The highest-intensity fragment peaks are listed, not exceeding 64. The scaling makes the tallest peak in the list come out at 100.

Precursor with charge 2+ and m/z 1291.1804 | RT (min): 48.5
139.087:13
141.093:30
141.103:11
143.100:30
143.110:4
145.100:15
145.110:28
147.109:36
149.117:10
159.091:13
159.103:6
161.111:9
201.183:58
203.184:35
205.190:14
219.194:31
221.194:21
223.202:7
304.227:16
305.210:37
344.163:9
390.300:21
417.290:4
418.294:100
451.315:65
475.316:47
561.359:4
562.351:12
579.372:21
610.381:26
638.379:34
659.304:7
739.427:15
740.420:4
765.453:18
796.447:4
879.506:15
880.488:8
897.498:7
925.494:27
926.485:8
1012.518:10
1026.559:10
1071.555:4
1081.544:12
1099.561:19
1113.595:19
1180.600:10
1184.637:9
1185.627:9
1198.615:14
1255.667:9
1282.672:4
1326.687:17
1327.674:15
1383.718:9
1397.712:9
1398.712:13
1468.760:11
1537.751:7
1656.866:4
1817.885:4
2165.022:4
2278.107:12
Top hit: (itraq8)-LGYTGESSVQAASFNWQK(itraq8) (confidence 0.99)
Modifications: an iTRAQ 8-plex tag on the N-terminus and an iTRAQ 8-plex tag on K18; Elemental formula: C102[13C]14H177N29[15N]2O35; Theoretical neutral mass: 2580.3434 Da; Precursor error: +1.1 ppm; Backbone bonds with an ion: 17 of 17; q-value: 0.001; Residues whose order the peaks leave open: none
Annotated peaks: 159.091 -> Imm-W, 305.210 -> intact tag, 390.300 -> a1, 418.294 -> b1, 451.315 -> y1, 475.316 -> b2, 562.351 -> y2-NH3, 579.372 -> y2, 610.381 -> a3, 638.379 -> b3, 739.427 -> b4, 765.453 -> y3, 796.447 -> b5, 879.506 -> y4, 897.498 -> a6, 925.494 -> b6, 1012.518 -> b7, 1026.559 -> y5, 1071.555 -> a8, 1081.544 -> b8-H2O, 1099.561 -> b8, 1113.595 -> y6, 1180.600 -> b9-H2O, 1184.637 -> y7, 1198.615 -> b9, 1255.667 -> y8, 1282.672 -> p-NH3++, 1326.687 -> b10, 1383.718 -> y9, 1397.712 -> b11, 1398.712 -> b11 iso1, 1468.760 -> b12, 1537.751 -> b13-H2O, 1656.866 -> y12

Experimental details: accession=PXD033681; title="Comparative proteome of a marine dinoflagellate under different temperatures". Sample: Prorocentrum donghaiense. Sample conditions: material: cells; medium: K medium in filtered seawater (30 psu); itraq mix: 19, 22, 25 and 28 °C, two biological replicates each. Cleavage enzyme: trypsin. Instrument: Q Exactive; fragmentation: HCD.